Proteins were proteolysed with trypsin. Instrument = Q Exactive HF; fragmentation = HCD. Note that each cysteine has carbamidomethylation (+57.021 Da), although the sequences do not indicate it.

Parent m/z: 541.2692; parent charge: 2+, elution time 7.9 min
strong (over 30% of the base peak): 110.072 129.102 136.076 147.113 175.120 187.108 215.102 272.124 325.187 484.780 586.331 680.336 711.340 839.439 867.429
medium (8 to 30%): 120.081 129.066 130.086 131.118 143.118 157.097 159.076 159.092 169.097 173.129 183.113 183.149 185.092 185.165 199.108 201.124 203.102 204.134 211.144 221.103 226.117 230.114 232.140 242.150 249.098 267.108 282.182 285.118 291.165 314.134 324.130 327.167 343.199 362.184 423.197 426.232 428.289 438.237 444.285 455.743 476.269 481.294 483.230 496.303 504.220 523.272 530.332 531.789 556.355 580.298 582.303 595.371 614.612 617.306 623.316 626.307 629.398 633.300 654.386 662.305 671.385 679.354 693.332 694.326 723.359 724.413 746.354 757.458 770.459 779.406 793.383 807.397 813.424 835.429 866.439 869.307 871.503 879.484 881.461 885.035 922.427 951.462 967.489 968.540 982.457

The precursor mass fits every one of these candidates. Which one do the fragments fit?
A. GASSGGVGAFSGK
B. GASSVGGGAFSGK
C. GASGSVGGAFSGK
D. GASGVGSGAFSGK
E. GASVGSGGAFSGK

Option: B; peptide: GASSVGGGAFSGK. Counting the matched b and y ions gives 7 for A, 9 for B, 7 for C, 7 for D and 7 for E.

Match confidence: 0.99
Assignments: y1 = 147.113 | y2 = 204.134 | y3 = 291.165 | y4 = 438.237 | y7 = 623.316 | y8 = 680.336 | y9 = 779.406 | y10 = 866.439 | b2 = 129.066 | y1-H2O = 129.102 | y1-NH3 = 130.086 | y2-NH3 = 187.108 | b4-H2O = 285.118 | Imm-F = 120.081